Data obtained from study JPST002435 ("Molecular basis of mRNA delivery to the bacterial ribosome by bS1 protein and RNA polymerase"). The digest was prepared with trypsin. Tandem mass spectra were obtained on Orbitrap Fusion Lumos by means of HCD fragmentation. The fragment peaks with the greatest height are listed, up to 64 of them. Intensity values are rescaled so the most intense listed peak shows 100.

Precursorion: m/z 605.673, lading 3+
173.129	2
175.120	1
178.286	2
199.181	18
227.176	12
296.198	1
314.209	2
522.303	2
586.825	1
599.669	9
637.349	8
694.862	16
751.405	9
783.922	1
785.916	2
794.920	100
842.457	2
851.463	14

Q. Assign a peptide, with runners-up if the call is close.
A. ILSIDTEGLTAEQIRR
Posterior probability: 99%

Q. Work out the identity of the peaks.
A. y14++ (794.92); a2 (199.18); y12++ (694.86); y15++ (851.46); b2 (227.18); y13++ (751.41); parent-H2O+++ (599.67); y11++ (637.35); b3 (314.21); y14-H2O++ (785.92); y9++ (522.30); y15-H2O++ (842.46); y10++ (586.83); b3-H2O (296.20); y1 (175.12)

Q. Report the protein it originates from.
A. Putative selenoprotein YdfZ (ydfZ, P64465), residues 28 to 43.